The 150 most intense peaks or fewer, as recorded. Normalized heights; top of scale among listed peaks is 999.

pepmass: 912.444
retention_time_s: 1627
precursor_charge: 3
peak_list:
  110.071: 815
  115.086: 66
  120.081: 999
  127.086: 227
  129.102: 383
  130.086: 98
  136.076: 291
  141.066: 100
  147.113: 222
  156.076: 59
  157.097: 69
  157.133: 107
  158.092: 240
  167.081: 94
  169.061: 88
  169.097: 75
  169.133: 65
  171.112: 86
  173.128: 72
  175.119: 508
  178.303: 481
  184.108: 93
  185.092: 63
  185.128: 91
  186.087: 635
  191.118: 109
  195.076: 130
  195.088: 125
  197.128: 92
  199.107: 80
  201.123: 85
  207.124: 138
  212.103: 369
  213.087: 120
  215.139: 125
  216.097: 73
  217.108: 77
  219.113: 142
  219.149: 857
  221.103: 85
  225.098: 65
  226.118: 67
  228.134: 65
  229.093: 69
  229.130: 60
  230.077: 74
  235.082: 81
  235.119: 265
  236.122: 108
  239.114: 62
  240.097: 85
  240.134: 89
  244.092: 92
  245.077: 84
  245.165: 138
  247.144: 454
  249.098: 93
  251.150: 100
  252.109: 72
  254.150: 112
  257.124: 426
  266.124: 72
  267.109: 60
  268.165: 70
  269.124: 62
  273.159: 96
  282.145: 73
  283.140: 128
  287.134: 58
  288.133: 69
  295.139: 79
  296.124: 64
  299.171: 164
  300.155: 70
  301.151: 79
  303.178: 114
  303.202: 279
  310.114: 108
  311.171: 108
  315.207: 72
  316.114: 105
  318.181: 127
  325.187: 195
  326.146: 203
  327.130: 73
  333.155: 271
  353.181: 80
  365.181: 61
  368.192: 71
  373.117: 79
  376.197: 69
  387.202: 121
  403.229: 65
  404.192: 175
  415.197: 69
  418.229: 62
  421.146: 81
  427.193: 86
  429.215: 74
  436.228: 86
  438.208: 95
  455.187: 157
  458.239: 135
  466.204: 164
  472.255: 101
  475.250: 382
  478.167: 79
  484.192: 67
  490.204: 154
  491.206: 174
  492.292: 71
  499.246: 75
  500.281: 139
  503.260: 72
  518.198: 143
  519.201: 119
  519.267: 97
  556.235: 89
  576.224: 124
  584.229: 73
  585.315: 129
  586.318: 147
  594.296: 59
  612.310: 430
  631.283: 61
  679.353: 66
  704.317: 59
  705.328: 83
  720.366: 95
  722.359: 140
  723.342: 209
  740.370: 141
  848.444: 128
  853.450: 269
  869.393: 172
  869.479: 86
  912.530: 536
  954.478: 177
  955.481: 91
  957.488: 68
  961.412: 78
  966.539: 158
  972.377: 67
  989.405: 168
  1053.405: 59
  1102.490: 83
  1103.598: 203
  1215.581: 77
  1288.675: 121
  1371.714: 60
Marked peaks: 110.07 imm. H; 120.08 imm. F; 129.10 y1-H2O+; 130.09 y1-NH3+; 147.11 y1+; 219.15 a2+; 230.08 GDG internal; 247.14 b2+; 257.12 ANA internal; 299.17 NAL internal; 303.20 y3+; 310.11 HGD internal; 318.18 b3+; 326.15 PNN internal; 333.16 FAN internal; 404.19 FANA internal; 415.20 b4-NH3+; 418.23 y4+; 427.19 TPNN internal; 436.23 GQHL internal; 455.19 PNNE internal; 475.25 y5+; 492.29 QHLI internal; 503.26 b5+; 584.23 PNNEE internal; 594.30 y6-H2O+; 612.31 y6+; 722.36 y7-H2O+; 723.34 y7-NH3+; 740.37 y7+; 853.45 y8+; 966.54 y9+; 1103.60 y10+; 1288.68 y12+; 1371.71 y13-CH4SO+
Best match: VFANALTPNNEEM[+15.9949]GQHLIQHGDGVK
Chance of being right: 90%
Close rivals: none found
Mods: oxidation on M13
Share of listed intensity explained: 39%
Bonds covered: 13 of 24
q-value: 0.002
Species: Scylla paramamosain
Neutral mass: 2734.310 Da
Peptide ends: one end was not made by the enzyme
Residues the ladder does not order: V1-F2, N4-A5, L6-M13, G14-Q15, G23-V24

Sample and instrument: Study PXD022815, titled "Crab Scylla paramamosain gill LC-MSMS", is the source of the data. Organism of origin: Scylla paramamosain. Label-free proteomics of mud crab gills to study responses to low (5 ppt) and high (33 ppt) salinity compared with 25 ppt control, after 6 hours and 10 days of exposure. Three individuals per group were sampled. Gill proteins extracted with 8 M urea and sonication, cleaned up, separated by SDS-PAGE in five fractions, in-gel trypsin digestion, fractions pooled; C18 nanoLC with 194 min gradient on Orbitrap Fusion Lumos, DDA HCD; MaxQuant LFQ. Digestion enzyme: trypsin. Run on Orbitrap Fusion Lumos, fragmented with HCD.